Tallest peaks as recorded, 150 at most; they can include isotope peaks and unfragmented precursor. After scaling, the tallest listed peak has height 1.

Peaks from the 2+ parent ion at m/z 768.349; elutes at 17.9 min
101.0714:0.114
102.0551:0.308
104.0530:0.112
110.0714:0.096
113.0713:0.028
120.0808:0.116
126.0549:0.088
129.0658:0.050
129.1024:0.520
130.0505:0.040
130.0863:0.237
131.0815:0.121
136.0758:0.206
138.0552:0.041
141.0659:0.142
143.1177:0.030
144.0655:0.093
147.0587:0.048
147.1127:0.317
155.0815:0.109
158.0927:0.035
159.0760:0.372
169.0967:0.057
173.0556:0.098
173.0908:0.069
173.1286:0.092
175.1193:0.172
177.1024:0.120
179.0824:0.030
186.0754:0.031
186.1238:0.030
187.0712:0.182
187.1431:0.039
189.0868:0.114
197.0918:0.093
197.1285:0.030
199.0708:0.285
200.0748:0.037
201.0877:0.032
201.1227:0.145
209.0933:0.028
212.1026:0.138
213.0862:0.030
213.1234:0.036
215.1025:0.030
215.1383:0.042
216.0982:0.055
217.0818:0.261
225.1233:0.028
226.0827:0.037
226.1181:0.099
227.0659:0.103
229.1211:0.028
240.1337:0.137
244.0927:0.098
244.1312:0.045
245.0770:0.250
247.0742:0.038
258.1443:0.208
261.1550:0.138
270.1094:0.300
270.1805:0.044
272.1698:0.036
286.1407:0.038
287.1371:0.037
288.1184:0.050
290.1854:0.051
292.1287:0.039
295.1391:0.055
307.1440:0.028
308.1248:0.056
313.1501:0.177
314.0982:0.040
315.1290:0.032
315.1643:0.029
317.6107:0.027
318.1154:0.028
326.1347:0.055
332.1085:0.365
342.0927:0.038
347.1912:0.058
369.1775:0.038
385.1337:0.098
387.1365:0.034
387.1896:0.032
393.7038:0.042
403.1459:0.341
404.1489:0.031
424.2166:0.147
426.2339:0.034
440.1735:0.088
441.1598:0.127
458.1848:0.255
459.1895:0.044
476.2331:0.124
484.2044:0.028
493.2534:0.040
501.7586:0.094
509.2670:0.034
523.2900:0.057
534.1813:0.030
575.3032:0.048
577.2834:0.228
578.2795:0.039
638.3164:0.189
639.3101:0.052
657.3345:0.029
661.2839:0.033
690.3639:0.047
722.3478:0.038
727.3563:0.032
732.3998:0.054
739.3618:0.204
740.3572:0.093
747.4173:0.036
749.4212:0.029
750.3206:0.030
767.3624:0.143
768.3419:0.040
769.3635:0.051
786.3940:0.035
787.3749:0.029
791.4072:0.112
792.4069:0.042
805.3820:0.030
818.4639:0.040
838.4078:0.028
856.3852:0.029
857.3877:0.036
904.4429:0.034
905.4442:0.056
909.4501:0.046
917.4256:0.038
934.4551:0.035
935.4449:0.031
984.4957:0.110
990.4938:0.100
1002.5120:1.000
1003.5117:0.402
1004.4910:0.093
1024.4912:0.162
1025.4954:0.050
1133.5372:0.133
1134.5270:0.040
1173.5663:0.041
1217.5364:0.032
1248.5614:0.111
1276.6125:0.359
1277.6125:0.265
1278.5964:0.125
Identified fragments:
y1 +K	147.1127
y3 +AE	347.1912
y4 +E	476.2331
y5 +T	577.2834
y6 +L	690.3639
y7 +T	791.4072
y8 +N	905.4442
y9 +P	1002.5120
y9^2+	501.7586
y10 +M	1133.5372
y11 +D	1248.5614
b2 +AS	159.0760
b3 +E	288.1184
b4 +D	403.1459
b5 +M	534.1813
y1-H2O	129.1024
y1-NH3	130.0863
y2-H2O	258.1443
y9-H2O	984.4957
y9-NH3^2+	493.2534
b2-H2O	141.0659
b3-H2O	270.1094
b4-H2O	385.1337
a2	131.0815
p^2+	768.3419
int PNT-H2O	295.1391
int PNT	313.1501
int SED-H2O	314.0982
int SED	332.1085
int PNTL	426.2339
imm E	102.0551
imm M	104.0530
b4 13C	404.1489
y7 13C	792.4069
y9 13C	1003.5117
Peptide call: ASEDMPNTLTEAEK [99%]
Mods: none | Calculated monoisotopic mass: 1534.6821 Da | Explained intensity: 43% | Bond coverage: 11 of 13 | Organism: Homo sapiens | Observed mass: 1534.683 Da

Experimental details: Organism of origin: Homo sapiens. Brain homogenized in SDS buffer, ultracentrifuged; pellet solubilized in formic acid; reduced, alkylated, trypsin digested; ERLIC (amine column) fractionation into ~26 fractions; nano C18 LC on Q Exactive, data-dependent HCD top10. Conditions of this sample: run type: fraction series; material: post-mortem brain tissue; clinical group: dementia; fraction: ERLIC fraction 13. Fragmented by HCD.